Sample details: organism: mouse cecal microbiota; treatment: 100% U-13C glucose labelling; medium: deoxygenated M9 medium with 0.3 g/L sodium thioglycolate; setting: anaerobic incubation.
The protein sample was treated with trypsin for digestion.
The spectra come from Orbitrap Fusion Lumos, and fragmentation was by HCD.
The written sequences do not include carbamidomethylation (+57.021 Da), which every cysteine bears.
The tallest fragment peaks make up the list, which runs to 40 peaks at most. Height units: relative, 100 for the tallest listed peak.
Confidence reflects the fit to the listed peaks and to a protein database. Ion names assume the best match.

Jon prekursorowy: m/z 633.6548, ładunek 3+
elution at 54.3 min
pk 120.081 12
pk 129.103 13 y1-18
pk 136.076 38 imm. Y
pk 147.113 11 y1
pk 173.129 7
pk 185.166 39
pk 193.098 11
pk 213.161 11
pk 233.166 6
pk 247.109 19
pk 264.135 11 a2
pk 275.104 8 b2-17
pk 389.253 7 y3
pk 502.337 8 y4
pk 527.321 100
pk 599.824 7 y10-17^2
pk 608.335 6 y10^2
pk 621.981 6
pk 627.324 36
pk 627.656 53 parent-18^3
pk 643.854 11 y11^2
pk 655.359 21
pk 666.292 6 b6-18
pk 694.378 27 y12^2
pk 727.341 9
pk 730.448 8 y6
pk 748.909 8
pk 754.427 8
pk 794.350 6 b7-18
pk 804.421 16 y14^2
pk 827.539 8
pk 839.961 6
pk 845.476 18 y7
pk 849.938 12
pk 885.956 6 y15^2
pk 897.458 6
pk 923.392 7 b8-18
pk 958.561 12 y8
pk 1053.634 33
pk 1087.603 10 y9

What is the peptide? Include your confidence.
QYGYTAQELDDILNKK (99%)

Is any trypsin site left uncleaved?
1, after K15.